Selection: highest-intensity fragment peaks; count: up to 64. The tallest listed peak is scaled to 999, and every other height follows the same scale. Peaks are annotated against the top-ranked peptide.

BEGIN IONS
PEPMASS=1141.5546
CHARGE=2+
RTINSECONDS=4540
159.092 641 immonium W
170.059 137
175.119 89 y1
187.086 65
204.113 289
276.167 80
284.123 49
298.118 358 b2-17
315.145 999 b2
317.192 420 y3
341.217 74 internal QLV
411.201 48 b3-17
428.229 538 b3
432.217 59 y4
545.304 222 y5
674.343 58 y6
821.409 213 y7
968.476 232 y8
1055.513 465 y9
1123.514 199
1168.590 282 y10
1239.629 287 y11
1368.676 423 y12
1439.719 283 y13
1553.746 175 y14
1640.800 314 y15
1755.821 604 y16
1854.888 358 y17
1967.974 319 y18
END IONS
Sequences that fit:
1) WQLVDSNAEALSFFELDAAR [99%]
Mods: none
Theoretical neutral mass: 2281.1015 Da
Mass error: -3.0 ppm
Matched intensity: 90%
Protein's organism: Caulobacter vibrioides
Termini: one end was not made by the enzyme
Order taken from the database: W1-Q2

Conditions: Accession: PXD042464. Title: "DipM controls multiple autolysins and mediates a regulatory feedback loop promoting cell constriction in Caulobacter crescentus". The sample analysed here came from Caulobacter vibrioides. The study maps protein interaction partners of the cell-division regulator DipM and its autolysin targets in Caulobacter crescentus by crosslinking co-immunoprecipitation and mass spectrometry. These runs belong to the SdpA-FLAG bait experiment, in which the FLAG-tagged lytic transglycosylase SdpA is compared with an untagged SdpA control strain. For digestion, trypsin was used. Instrument used: Q Exactive Plus. Fragmentation used: HCD.